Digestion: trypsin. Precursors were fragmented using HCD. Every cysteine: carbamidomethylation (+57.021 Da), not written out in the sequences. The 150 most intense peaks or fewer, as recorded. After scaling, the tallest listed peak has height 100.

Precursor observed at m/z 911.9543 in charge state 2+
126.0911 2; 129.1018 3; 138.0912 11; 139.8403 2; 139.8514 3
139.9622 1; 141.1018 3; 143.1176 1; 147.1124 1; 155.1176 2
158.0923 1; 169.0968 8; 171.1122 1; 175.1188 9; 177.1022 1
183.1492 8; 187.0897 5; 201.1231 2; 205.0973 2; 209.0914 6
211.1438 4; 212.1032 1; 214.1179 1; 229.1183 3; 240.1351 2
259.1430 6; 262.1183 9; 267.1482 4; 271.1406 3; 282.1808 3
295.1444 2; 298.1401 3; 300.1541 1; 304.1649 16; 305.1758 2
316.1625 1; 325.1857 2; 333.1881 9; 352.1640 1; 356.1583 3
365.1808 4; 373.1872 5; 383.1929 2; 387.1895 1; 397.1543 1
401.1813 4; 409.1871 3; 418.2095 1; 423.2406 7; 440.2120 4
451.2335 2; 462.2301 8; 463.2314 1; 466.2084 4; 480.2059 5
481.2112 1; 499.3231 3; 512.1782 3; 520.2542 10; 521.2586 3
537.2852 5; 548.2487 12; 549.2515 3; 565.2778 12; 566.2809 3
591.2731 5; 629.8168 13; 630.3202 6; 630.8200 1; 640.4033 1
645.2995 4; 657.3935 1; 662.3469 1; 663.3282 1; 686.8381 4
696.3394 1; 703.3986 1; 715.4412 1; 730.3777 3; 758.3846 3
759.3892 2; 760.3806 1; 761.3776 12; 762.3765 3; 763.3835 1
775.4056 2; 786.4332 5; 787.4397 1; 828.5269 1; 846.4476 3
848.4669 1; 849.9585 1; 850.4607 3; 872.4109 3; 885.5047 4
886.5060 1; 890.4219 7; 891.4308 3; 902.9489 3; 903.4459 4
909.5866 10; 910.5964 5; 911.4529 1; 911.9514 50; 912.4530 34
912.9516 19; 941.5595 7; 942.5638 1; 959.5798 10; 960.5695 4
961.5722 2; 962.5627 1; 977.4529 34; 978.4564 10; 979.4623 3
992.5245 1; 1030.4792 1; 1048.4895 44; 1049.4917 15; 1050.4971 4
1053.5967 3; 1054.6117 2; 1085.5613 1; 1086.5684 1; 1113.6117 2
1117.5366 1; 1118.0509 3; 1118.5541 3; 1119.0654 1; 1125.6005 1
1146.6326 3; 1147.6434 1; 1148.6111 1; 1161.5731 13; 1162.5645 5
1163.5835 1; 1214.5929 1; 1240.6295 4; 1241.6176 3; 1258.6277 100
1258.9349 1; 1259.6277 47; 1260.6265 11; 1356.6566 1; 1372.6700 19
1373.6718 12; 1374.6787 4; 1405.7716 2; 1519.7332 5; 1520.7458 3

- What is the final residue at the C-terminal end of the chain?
  R (arginine).

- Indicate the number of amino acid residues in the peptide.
  16 residues.

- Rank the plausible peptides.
  VGFFNPIASEK[Acetyl]EEGTR
Probability: 90%
Close rivals: none found

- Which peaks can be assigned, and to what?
  y11 1258.6277
prec²⁺ 911.9514
y11 M+1 1259.6277
y9 1048.4895
y8 977.4529
prec²⁺ M+1 912.4530
y12 1372.6700
prec²⁺ M+2 912.9516
b3 304.1649
y9 M+1 1049.4917
y10 1161.5731
y11²⁺ 629.8168
y6 761.3776
b5-NH3 548.2487
b5 565.2778
y12 M+1 1373.6718
y11 M+2 1260.6265
y8 M+1 978.4564
y3 333.1881
FN internal 262.1183
y1 175.1188
y4 462.2301
PI-CO internal 183.1492
y7 890.4219
a4 423.2406
y11²⁺ M+1 630.3202
y2-NH3 259.1430
y5 591.2731
y13 1519.7332
a5 537.2852
y12²⁺ 686.8381
PI internal 211.1438
prec-NH3²⁺ 903.4459
y12 M+2 1374.6787
b6-NH3 645.2995
y9 M+2 1050.4971
GFFN internal 466.2084
FF-CO internal 267.1482
b7-NH3 758.3846
PIA internal 282.1808
b8 846.4476
y8 M+2 979.4623
b5-NH3 M+1 549.2515
y6 M+1 762.3765
y7 M+1 891.4308
FFN internal 409.1871
y13 M+1 1520.7458
y7-H2O 872.4109
b5 M+1 566.2809
a2 129.1018
prec-H2O²⁺ 902.9489
immonium K(ac)-NH3 126.0911
NPI internal 325.1857
b4 451.2335
b7 775.4056
FF internal 295.1444
GF internal 205.0973
b7-NH3 M+1 759.3892
GFF internal 352.1640
y3-NH3 316.1625
GF-CO internal 177.1022
y9-H2O 1030.4792
immonium K(ac) 143.1176
EK[Acetyl] internal 300.1541
SEK[Acetyl] internal 387.1895
y1-NH3 158.0923
y4 M+1 463.2314
NP internal 212.1032
y6 M+2 763.3835
y11²⁺ M+2 630.8200